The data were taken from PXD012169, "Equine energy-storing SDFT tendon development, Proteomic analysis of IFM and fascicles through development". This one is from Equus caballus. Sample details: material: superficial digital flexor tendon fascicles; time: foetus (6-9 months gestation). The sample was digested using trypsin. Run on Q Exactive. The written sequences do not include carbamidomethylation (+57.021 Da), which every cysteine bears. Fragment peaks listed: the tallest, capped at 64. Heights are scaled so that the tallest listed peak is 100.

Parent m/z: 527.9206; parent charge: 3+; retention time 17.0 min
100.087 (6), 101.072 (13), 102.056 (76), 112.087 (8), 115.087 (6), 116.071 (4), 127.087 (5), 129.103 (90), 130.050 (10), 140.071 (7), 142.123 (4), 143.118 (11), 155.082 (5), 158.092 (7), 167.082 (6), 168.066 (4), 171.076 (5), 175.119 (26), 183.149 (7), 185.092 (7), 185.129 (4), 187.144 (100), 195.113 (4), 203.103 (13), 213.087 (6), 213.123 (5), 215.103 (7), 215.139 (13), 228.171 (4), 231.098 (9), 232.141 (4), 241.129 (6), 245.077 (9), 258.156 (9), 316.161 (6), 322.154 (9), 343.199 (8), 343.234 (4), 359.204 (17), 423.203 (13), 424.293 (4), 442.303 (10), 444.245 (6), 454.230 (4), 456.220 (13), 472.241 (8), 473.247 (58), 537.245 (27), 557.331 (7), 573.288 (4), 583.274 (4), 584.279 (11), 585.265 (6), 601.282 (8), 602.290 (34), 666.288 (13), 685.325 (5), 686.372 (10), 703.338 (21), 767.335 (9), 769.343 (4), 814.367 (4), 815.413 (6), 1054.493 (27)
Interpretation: TLKVDEETENTM[Oxidation]R
Certainty: 99%
Error: +3.0 ppm; Share of listed intensity explained: 58%; Bond coverage: 11 of 12; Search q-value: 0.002
Fragment assignments: imm E = 102.06; imm R-NH3 = 112.09; y1-NH3 = 158.09; y1 = 175.12; a2 = 187.14; b2 = 215.14; y2-CH4SO = 258.16; y2 = 322.15; internal KVD = 343.20; b3 = 343.23; y3-CH4SO = 359.20; y3 = 423.20; b4-H2O = 424.29; b4 = 442.30; internal KVDE = 472.24; y4-CH4SO = 473.25; y4 = 537.25; b5 = 557.33; y5-CH4SO = 602.29; y5 = 666.29; b6 = 686.37; y6-CH4SO = 703.34; y6 = 767.34; b7 = 815.41